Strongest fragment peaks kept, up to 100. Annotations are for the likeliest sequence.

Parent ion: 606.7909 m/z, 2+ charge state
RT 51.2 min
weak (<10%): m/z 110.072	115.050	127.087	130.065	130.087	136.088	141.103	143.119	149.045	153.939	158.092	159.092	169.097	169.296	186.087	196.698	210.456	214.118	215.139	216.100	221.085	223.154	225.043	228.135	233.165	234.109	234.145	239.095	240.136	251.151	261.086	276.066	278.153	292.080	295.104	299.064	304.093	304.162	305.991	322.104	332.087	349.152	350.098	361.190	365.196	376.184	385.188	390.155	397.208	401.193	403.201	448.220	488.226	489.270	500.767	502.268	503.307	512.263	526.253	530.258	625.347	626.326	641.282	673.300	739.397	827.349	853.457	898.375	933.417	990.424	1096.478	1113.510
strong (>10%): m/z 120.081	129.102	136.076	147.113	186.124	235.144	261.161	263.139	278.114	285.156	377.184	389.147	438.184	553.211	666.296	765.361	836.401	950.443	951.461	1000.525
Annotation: 129.102 (y1-H2O); 130.087 (y1-NH3); 136.076 (immonium Y); 147.113 (y1); 158.092 (int(NA-CO)); 186.087 (int(NA)); 235.144 (a2); 263.139 (b2); 276.066 (int(DC(+57.02))); 278.114 (int(YN)); 278.153 (y2); 285.156 (int(NAV)); 292.080 (int(C(+57.02)M)); 349.152 (int(YNA)); 377.184 (b3); 389.147 (int(LDC(+57.02))); 438.184 (y3); 448.220 (b4); 530.258 (b5-NH3); 553.211 (y4); 666.296 (y5); 765.361 (y6); 836.401 (y7); 933.417 (y8-NH3); 950.443 (y8); 1096.478 (y9-NH3); 1113.510 (y9)
Leading candidate: VYNAVLDC(+57.02)MK (99%)
Formula: C52H85N13O16S2; Intensity explained: 66%; From protein: cysteine desulfurase (CD630_36700, Q181S2); Location: 17-26; Protein's organism: Clostridioides difficile; Observed mass: 1211.567 Da

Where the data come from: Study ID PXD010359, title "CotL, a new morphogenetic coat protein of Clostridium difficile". The specimen is from Clostridioides difficile 630. Experimental condition: strain: 630; material: spores; extract: total spore proteins, urea 8 M. The peptides result from digestion with trypsin. Fragmentation was carried out by HCD, with Q Exactive HF as the instrument.